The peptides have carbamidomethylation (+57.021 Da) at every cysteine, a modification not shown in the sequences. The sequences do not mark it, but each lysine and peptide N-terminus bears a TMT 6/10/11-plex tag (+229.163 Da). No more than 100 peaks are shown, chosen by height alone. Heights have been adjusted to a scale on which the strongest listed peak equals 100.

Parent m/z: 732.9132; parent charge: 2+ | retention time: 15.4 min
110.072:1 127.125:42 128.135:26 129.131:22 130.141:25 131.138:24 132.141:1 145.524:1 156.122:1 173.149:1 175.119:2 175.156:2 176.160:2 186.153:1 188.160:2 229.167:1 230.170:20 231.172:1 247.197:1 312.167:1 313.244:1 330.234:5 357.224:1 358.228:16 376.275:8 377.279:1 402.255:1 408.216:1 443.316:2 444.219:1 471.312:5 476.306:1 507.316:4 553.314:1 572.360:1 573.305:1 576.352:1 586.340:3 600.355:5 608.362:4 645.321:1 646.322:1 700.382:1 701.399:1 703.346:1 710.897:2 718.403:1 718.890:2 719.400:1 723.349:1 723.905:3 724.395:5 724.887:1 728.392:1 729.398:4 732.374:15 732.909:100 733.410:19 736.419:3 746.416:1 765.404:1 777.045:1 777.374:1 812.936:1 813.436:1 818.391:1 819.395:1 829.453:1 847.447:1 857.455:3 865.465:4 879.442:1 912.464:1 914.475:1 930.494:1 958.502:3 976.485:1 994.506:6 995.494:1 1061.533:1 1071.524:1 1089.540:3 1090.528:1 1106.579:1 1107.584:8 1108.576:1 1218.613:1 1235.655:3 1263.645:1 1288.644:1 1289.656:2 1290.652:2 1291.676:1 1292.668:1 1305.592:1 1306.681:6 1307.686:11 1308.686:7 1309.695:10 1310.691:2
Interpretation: QIEEQTMK, firm
Modifications: only the fixed ones; Calculated mass: 1463.8060 Da; Precursor mass error: +4.0 ppm; Share of listed intensity explained: 76%; Source protein: Radixin (RDX, Q9PU45); Residues: 353-360; Organism: Gallus gallus; Measured neutral mass: 1463.812 Da; Order not shown by the fragments: none
Assignments: 732.909 is prec 2+, 127.125 is reporter, 128.135 is reporter, 130.141 is reporter, 131.138 is reporter, 129.131 is reporter, 230.170 is tag ion, 733.410 is prec 2+ isotope, 358.228 is b1, 376.275 is y1, 1107.584 is y7, 994.506 is y6, 471.312 is b2, 600.355 is b3, 330.234 is a1, 724.395 is prec-NH3 2+, 729.398 is b4, 608.362 is y3, 865.465 is y5, 507.316 is y2, 857.455 is b5, 958.502 is b6, 723.905 is prec-H2O 2+, 736.419 is y4, 1089.540 is b7, 443.316 is a2, 701.399 is a4, 572.360 is a3, 1071.524 is b7-H2O, 377.279 is y1 isotope, 847.447 is y5-H2O, 132.141 is reporter isotope, 231.172 is tag ion isotope

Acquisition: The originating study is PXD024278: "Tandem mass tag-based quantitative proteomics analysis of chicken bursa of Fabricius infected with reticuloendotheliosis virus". Source species: Gallus gallus. Recorded for this sample: strain: specific-pathogen-free chicken; material: bursa of Fabricius; fraction: 5. Digestion protease: trypsin. Instrument: Q Exactive Plus, HCD.